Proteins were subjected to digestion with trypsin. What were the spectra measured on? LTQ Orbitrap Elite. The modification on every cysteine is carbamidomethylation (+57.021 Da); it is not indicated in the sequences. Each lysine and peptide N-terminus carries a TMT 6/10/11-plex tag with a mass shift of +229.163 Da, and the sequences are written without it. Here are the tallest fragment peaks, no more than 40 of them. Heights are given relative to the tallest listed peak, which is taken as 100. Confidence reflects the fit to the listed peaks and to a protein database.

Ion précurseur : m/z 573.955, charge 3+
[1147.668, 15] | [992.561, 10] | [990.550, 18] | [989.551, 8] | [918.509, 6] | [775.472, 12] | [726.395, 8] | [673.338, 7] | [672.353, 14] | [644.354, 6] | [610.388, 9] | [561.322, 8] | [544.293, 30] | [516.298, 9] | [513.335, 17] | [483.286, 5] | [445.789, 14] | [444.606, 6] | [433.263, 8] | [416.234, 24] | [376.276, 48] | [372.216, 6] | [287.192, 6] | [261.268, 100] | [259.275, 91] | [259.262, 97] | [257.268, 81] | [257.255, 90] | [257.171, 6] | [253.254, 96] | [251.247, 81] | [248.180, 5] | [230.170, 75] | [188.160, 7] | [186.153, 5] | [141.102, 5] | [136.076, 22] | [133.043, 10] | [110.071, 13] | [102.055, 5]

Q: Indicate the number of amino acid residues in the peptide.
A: The peptide has 10 residues.

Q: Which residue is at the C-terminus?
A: K, lysine.

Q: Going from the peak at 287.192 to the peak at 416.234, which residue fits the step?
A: That is a gap of 129.042, so it matches glutamate (E) (residue mass 129.043).

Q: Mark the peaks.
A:
| m/z | ion |
|---|---|
| 376.276 | y1 |
| 513.335 | y2 |
| 257.171 | y2^2+ |
| 610.388 | y3 |
| 287.192 | b1 |
| 416.234 | b2 |
| 544.293 | b3 |
| 672.353 | b4 |
| 516.298 | a3 |
| 644.354 | a4 |
| 102.055 | E immonium |
| 110.071 | H immonium |
| 133.043 | C(cam) immonium |
| 136.076 | Y immonium |
| 230.170 | whole tag |

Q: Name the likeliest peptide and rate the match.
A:
1) GEQQYDCPHK (99%)

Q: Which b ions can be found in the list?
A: b1, b2, b3 and b4.

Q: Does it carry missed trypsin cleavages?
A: No missed cleavages.

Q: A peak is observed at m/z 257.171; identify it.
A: The peak at m/z 257.171 is the ion y2^2+, which here means the last 2 residues (HK), charge 2+.

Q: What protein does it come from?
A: Cytokine receptor domeless (MGAL_10B025503, A0A8B6DWL2), residues 159 to 168.